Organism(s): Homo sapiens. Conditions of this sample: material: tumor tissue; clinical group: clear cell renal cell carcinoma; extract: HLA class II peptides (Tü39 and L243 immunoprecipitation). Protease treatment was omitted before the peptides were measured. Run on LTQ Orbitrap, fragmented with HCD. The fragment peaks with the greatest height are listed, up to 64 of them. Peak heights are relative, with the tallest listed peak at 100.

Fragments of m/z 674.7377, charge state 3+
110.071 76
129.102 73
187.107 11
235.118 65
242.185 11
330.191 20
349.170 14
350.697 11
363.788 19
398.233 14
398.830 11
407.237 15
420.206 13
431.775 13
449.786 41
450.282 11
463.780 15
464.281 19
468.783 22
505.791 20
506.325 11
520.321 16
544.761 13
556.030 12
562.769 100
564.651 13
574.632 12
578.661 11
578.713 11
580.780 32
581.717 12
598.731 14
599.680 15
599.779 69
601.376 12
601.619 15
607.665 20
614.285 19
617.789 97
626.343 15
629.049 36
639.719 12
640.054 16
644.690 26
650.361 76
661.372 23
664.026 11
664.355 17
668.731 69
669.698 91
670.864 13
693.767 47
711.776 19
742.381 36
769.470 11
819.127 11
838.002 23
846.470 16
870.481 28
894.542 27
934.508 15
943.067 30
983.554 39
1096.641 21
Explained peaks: 349.17 (y3); 420.21 (y4); 614.29 (y6); 742.38 (y7); 870.48 (y8); 983.55 (y9); 1096.64 (y10); 769.47 (y14^2); 838.00 (y15^2); 894.54 (y16^2); 943.07 (y17^2); 629.05 (y17^3); 235.12 (b2); 350.70 (b6^2); 407.24 (b7^2); 463.78 (b8^2); 520.32 (b9^2); 330.19 (b3-H2O); 398.23 (b7-H2O^2); 668.73 (precursor-H2O^3); 110.07 (imm. H)
Assignment: HPLHSKIIIIKKGHAKDS (secure)
Modifications: none; Calculated mass: 2021.1898 Da; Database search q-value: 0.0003; Source protein: Insulin-like growth factor-binding protein 3 (IGFBP3, P17936); Order taken from the database: S5-K6, G13-H14, K16-S18